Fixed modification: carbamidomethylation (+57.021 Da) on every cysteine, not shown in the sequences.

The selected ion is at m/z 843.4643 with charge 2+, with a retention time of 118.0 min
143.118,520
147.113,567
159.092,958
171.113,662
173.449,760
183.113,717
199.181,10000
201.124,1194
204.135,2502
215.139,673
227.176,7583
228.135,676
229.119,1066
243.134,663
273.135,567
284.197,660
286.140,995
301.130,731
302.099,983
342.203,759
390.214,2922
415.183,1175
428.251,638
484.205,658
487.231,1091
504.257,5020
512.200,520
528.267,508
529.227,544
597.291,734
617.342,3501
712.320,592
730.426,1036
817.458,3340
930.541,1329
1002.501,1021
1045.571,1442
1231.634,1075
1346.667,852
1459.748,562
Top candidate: ILLDGEN[+0.9840]LSIINWGK - 0.99
Modifications: deamidation on N7 | Molecular formula: C77H124N18O24 | Calculated monoisotopic mass: 1684.9036 Da | Explained intensity: 86% | Cleavages seen: 12 of 14 | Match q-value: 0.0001 | Protein's organism: Fusobacterium nucleatum
Annotated peaks: 147.113 y1 | 204.135 y2 | 390.214 y3 | 504.257 y4 | 617.342 y5 | 730.426 y6 | 817.458 y7 | 930.541 y8 | 1045.571 y9 | 1231.634 y11 | 1346.667 y12 | 1459.748 y13 | 227.176 b2 | 487.231 y4-17 | 199.181 a2 | 183.113 int. LS-18 | 201.124 int. LS | 228.135 int. IN | 229.119 int. LD | 273.135 int. NW-28 | 286.140 int. LDG | 301.130 int. NW | 302.099 int. DGE | 342.203 int. LLD | 415.183 int. LDGE | 428.251 int. SIIN | 159.092 immonium W

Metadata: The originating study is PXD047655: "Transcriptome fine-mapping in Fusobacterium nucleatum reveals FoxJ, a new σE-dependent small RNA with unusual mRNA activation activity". This one is from Fusobacterium nucleatum subsp. nucleatum ATCC 23726. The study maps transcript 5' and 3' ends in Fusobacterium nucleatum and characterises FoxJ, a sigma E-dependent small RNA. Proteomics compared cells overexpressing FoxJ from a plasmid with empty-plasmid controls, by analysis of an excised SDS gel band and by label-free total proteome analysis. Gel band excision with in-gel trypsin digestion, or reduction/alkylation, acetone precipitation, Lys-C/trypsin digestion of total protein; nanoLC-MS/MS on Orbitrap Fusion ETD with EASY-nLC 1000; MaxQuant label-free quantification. Experimental condition: strain: ATCC 23726; material: cells; genome: NZ_CP028109.1. Digestion protease: trypsin. Instrument: Orbitrap Fusion; fragmentation: HCD.